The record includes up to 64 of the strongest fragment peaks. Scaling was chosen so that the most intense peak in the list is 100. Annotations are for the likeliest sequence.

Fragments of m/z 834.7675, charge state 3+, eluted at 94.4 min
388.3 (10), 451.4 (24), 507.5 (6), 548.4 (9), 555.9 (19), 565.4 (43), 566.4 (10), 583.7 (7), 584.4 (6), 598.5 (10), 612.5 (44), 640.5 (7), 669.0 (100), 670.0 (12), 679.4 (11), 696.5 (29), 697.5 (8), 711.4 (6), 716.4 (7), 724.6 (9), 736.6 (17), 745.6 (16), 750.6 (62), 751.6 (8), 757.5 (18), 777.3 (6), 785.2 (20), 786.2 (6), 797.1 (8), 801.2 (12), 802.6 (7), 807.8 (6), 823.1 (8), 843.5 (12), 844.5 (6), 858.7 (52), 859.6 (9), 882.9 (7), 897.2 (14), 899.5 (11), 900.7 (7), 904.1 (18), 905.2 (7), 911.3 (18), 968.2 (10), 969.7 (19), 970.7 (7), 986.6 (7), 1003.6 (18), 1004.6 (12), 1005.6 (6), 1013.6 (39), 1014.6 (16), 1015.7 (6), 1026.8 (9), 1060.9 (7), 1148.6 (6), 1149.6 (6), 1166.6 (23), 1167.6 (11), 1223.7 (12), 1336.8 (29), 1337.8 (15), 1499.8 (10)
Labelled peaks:
- 451.4: y1 +K[TMTpro]
- 565.4: y2 +N
- 696.5: y3 +M
- 843.5: y4 +F
- 1003.6: y5 +C[Carbamidomethyl]
- 1166.6: y6 +Y
- 640.5: y7(2+) +I
- 745.6: y9(2+) +PI
- 802.6: y10(2+) +N
- 899.5: b5
- 1013.6: b6 +N
- 555.9: b7(2+) +P
- 1223.7: b8 +I
- 612.5: b8(2+)
- 1336.8: b9 +I
- 669.0: b9(2+)
- 1499.8: b10 +Y
- 750.6: b10(2+)
- 904.1: b12(2+) +C[Carbamidomethyl]F
- 969.7: b13(2+) +M
- 1026.8: b14(2+) +N
- 548.4: y2-NH3
- 679.4: y3-NH3
- 986.6: y5-NH3
- 1148.6: y6-H2O
- 1149.6: y6-NH3
- 736.6: b4 or y9-H2O(2+)
- 566.4: y2 isotope
- 697.5: y3 isotope
- 844.5: y4 isotope
- 900.7: b5 isotope
- 1004.6: y5 isotope
- 1014.6: b6 isotope
- 1167.6: y6 isotope
- 1337.8: b9 isotope
Suggested sequence: [TMTpro]-SAC[Carbamidomethyl]IYNPIIYC[Carbamidomethyl]FMNK[TMTpro] (prob. 0.99)
Modifications: a TMTpro tag on the N-terminus, carbamidomethylation on C3, carbamidomethylation on C11 and a TMTpro tag on K15
Monoisotopic mass: 2501.2766 Da
Backbone bonds with an ion: 10 of 14
From protein: Short-wave-sensitive opsin 1 (OPN1SW, P03999)
Taxon: Homo sapiens
Order taken from the database: S1-Y5

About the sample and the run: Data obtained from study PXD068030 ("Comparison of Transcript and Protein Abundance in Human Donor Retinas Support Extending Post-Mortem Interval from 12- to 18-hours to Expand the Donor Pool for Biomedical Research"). organism=Homo sapiens. Sample details: material: retina (macular punch inferior to fovea); mixed in multiplex: post-mortem interval 12 h and 18 h, 7 donors; fraction: high pH fraction 40% acetonitrile. Cleaved with trypsin. How were the spectra acquired? On Orbitrap Eclipse, using CID. Expect fragment mass errors of up to 0.5 m/z.